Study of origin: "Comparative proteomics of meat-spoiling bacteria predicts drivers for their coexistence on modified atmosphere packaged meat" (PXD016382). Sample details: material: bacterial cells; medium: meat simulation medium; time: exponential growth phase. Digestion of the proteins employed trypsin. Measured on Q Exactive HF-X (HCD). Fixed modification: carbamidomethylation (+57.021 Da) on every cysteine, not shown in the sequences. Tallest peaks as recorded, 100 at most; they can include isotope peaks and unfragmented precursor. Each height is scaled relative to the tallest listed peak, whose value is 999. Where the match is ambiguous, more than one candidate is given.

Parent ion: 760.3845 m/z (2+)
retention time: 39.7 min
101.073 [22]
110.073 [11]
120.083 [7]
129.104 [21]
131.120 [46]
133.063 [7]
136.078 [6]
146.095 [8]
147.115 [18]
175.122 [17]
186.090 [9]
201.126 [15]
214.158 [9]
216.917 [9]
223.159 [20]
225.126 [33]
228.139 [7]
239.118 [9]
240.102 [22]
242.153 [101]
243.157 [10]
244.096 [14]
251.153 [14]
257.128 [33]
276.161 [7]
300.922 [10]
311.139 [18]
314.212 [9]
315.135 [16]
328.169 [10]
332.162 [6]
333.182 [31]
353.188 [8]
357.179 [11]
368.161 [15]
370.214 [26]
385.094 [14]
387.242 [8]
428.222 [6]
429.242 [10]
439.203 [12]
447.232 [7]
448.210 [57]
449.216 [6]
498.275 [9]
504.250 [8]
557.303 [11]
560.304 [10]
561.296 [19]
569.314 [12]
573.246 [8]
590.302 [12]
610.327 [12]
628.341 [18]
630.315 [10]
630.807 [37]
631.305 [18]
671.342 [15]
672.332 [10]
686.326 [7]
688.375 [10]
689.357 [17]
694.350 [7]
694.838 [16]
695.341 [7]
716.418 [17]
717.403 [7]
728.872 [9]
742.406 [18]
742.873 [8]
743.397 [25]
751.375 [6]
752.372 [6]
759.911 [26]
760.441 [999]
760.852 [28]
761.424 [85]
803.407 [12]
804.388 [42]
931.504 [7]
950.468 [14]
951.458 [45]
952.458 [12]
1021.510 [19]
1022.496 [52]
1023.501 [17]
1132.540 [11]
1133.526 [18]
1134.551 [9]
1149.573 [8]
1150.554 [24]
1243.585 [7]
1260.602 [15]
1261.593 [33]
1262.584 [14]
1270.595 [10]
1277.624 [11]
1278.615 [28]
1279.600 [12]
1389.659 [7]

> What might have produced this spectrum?
LQQQAFDQLN(deam)GEK
Conf.: near certain

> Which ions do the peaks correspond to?
101.073 → Imm-Q
120.083 → Imm-F
129.104 → y1-H2O
147.115 → y1
214.158 → a2
225.126 → b2-NH3
242.153 → b2
243.157 → b2 M+1
244.096 → internal-DQ
257.128 → internal-QQ
276.161 → y2
328.169 → internal-QQA
333.182 → y3
353.188 → b3-NH3
357.179 → internal-DQL
370.214 → b3
448.210 → y4
449.216 → y4 M+1
498.275 → b4
504.250 → internal-FDQL
561.296 → y5
569.314 → b5
630.807 → y11-H2O(2+)
631.305 → y11-H2O(2+) M+1
671.342 → y6-H2O
672.332 → y6-NH3
689.357 → y6
694.838 → y12-H2O(2+)
695.341 → y12-H2O(2+) M+1
751.375 → p-H2O(2+)
804.388 → y7
951.458 → y8
952.458 → y8 M+1
1022.496 → y9
1023.501 → y9 M+1
1132.540 → y10-H2O
1133.526 → y10-NH3
1150.554 → y10
1260.602 → y11-H2O
1261.593 → y11-NH3
1278.615 → y11
1389.659 → y12-NH3